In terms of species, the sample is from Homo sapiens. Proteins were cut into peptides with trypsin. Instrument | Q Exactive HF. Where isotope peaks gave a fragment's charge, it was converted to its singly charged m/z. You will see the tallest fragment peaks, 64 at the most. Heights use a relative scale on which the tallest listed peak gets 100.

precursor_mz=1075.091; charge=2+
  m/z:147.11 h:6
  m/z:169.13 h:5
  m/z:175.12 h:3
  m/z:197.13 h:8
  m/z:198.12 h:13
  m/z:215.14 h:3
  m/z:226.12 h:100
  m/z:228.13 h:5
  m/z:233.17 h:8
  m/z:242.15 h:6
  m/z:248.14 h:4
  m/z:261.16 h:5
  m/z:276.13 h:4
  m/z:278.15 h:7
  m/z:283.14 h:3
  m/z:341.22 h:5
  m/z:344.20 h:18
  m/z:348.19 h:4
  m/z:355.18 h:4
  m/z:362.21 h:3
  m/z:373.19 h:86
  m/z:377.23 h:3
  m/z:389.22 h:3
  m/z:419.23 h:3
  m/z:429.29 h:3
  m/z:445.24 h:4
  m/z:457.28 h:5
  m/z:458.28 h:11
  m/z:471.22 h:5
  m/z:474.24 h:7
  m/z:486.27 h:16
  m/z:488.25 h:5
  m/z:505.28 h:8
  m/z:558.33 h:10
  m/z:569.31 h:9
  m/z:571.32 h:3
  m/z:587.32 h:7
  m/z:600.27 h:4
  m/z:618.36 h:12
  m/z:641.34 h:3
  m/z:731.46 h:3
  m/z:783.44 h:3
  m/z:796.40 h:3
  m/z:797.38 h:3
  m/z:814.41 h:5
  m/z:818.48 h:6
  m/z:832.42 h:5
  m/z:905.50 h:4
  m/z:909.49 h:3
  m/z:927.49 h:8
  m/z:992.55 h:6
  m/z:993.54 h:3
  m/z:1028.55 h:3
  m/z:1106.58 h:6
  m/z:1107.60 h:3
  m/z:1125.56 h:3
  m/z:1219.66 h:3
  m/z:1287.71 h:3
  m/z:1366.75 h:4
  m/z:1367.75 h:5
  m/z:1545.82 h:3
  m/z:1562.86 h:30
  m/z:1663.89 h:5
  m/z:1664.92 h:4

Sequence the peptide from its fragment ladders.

For precursor m/z 1075.091 and charge 2+: neutral mass 2148.167 Da.

Start at 19.018 (water plus a proton) and follow the y series from the C-terminus:
y1 147.11: +128.09 = K
y2 278.15: +131.04 = M
y3 377.23: +99.08 = V
y4 505.28: +128.05 = Q
y5 618.36: +113.08 = L/I
y6 731.46: +113.10 = L/I
y7 818.48: +87.02 = S
y8 905.50: +87.02 = S
y9 992.55: +87.05 = S
y10 1106.58: +114.03 = N
y11 1219.66: +113.08 = L/I
y(n) 1562.86: +343.20 = a gap (residues unknown)
y(n) 1663.89: +101.03 = T
Last y -> MH+ (whole peptide): 485.28 = a gap (residues unknown)

b ions: N-terminus first, starting mass one proton (1.007):
b2 226.12: +225.11 = possibly P + Q (order not shown)
b3 373.19: +147.07 = F
b4 486.27: +113.08 = L/I
b5 587.32: +101.05 = T
b7 783.44: +196.12 = possibly P + V (order not shown)

Across the two ladders, b 783.44 to the complement of y 1219.66: 147.08 = F

That gives [225.11]FLT[196.12]FLNSSSLLQVMK; these steps do not settle the rest. Mass does not tell L from I, so L stands for either.

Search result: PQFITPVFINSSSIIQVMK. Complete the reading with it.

225.11: PQ, 225.111 by calculation
196.12: PV, 196.121 by calculation
The peptide's calculated mass is 2148.165 Da.

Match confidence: high
Fragment matches: 147.11 y1 | 169.13 PV-CO internal | 197.13 PV internal | 198.12 a2 | 215.14 IT internal | 226.12 b2 | 228.13 IN internal | 233.17 FI-CO internal | 242.15 IQ internal | 248.14 QF-CO internal | 261.16 FI internal | 276.13 QF internal | 278.15 y2 | 341.22 IQV internal | 344.20 PVF internal | 355.18 b3-H2O | 362.21 FIT internal | 373.19 b3 | 377.23 y3 | 389.22 QFI internal | 445.24 TPVF internal | 457.28 PVFI internal | 486.27 b4 | 488.25 y4-NH3 | 505.28 y4 | 569.31 b5-H2O | 587.32 b5 | 618.36 y5 | 731.46 y6 | 783.44 b7 | 818.48 y7 | 905.50 y8 | 992.55 y9 | 1106.58 y10 | 1219.66 y11 | 1366.75 y12 | 1545.82 y14-NH3 | 1562.86 y14 | 1663.89 y15